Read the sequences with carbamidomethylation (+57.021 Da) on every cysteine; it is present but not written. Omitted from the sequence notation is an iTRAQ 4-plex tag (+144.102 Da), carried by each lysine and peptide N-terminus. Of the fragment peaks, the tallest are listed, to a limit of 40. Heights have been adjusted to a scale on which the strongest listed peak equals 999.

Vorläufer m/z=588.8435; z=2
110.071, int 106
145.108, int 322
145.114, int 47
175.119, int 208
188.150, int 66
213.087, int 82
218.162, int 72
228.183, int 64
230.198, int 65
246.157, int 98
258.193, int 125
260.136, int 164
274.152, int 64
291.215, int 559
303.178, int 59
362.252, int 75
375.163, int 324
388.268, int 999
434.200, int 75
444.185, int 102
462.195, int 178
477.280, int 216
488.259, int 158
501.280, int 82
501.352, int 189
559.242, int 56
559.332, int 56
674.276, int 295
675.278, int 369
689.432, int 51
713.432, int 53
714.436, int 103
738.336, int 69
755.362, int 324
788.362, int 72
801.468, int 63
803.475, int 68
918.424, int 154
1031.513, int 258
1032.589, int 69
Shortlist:
#1 TQNVLGEK: 0.99
Molecular formula: C45[13C]6H89N13[15N]2O16
Precursor mass error: -2.5 ppm
Bonds covered: 5 of 7
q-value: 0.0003
Organism: Mus musculus
Residues the ladder does not order: V4-L5, G6-E7
Labelled peaks: cleaved tag = 145.108, a1+ = 218.162, b1+ = 246.157, y1+ = 291.215, y3+ = 477.280, b3+ = 488.259, y5+ = 689.432, y6+ = 803.475

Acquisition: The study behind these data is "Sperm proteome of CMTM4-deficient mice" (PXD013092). Species of origin: Mus musculus. Sample details: material: sperm; itraq mix: Cmtm4 knockout and wild type. Protease for the digest: trypsin. What were the spectra measured on? Q Exactive.